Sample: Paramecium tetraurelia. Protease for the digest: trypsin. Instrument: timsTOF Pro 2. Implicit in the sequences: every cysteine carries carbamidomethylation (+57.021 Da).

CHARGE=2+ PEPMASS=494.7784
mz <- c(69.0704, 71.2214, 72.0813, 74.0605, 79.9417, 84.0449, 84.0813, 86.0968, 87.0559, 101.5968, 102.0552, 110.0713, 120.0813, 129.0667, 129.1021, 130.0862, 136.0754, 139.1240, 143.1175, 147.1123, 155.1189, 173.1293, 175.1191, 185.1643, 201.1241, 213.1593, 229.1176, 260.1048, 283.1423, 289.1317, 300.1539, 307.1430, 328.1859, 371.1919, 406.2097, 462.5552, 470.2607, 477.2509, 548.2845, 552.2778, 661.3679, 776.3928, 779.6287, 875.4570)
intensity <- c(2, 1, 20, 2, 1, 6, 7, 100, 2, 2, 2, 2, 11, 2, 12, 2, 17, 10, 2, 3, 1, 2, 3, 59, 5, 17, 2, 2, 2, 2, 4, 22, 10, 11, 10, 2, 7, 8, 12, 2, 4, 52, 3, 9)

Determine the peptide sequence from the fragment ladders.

The neutral mass is 987.542 Da for the 2+ precursor at m/z 494.7784.

y ions: C-terminus first, starting mass water plus a proton (19.018):
y1 147.1123: +128.0945 = K
y2 307.1430: +160.0307 = C(+57.02)
y3 406.2097: +99.0667 = V
y4 477.2509: +71.0412 = A
y5 548.2845: +71.0336 = A
y6 661.3679: +113.0834 = L/I
y7 776.3928: +115.0249 = D
y8 875.4570: +99.0642 = V
Gap from the last y ion to MH+: 113.09 = L/I

Take a proton (1.007) as the start and read the b series from the N-terminus:
b2 213.1593: +212.1520 = a gap (could be L/I + V, in either order)
b3 328.1859: +115.0266 = D

The match is IVDIAAVCK (calculated mass 987.542 Da). The steps do not tell L from I, so the letters chosen there are not shown by the ladders.

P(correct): 0.99
Explained peaks:
86.0968: immonium L/I
185.1643: a2
776.3928: y7
307.1430: y2
72.0813: immonium V
213.1593: b2
129.1021: y1-H2O
548.2845: y5
371.1919: internal DIAA
328.1859: b3
406.2097: y3
875.4570: y8
477.2509: y4
84.0813: immonium K-NH3
201.1241: internal DI-CO
300.1539: internal DIA
661.3679: y6
147.1123: y1
229.1176: internal DI
130.0862: y1-NH3
289.1317: y2-H2O
260.1048: internal VC